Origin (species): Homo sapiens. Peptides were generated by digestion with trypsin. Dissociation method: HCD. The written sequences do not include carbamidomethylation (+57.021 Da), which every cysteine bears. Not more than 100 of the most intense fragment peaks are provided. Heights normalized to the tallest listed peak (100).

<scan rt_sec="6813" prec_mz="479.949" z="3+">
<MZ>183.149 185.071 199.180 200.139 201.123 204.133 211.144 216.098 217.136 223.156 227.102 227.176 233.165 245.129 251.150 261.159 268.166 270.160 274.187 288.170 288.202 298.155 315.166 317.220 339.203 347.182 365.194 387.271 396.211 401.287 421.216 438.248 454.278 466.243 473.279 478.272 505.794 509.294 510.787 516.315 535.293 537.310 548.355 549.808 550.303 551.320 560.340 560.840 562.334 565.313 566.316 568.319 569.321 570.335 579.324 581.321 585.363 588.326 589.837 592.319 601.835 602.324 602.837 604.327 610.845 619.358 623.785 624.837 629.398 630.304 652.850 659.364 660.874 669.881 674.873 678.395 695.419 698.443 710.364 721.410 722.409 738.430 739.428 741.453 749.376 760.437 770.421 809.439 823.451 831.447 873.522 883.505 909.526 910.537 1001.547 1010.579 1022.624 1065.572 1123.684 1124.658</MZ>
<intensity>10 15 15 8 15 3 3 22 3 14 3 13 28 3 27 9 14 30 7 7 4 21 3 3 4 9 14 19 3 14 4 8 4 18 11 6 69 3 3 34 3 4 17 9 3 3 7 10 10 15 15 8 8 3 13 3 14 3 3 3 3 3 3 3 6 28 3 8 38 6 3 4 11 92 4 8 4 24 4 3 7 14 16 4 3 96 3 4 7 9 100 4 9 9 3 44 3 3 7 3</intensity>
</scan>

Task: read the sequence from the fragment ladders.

With m/z 479.949 and charge 3+, the precursor has a neutral mass of 1436.825 Da.

y series, read from the C-terminus, beginning at water plus a proton (19.018):
y2 274.187: +255.169 = a gap consistent with R + V
y3 387.271: +113.084 = L/I
y4 516.315: +129.044 = a gap consistent with E
y5 629.398: +113.083 = L/I
y6 760.437: +131.039 = M
y7 873.522: +113.085 = L/I
y8 1010.579: +137.057 = H
How far from the last y ion to MH+? 427.25 = a stretch of undetermined residues

b series | from N-terminus | start H+ (1.007):
b2 201.123: +200.116 = a gap consistent with L/I + S, or T + V
b3 315.166: +114.043 = N
b5 565.313: +250.147 = a gap consistent with H + L/I
b6 678.395: +113.082 = L/I
b7 809.439: +131.044 = M

The complement of y 1010.579 lies 113.09 from b 315.166: L/I

These steps get as far as [200.116 Da]NLHLML[129.044 Da]L[255.169 Da], leaving the gaps open. Read L as L or I.

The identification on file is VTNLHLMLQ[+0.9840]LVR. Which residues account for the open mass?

200.116 Da is VT, whose residues add up to 200.116.
129.044 Da is Q[+0.9840], whose residues add up to 129.043.
255.169 Da is VR, whose residues add up to 255.170.
Its calculated mass is 1436.817 Da, and the precursor gives 1436.825.

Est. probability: 99%
Marked peaks: 201.123 b2 | 216.098 int. TN | 217.136 int. LM-CO | 223.156 int. LH-CO | 245.129 int. LM | 251.150 int. LH | 274.187 y2 | 315.166 b3 | 365.194 int. NLH | 387.271 y3 | 396.211 b7-H2O²⁺ | 466.243 int. TNLH | 505.794 y8²⁺ | 516.315 y4 | 537.310 a5 | 562.334 y9²⁺ | 565.313 b5 | 610.845 y10-NH3²⁺ | 619.358 y10²⁺ | 629.398 y5 | 660.874 y11-H2O²⁺ | 669.881 y11²⁺ | 678.395 b6 | 760.437 y6 | 809.439 b7 | 873.522 y7 | 1010.579 y8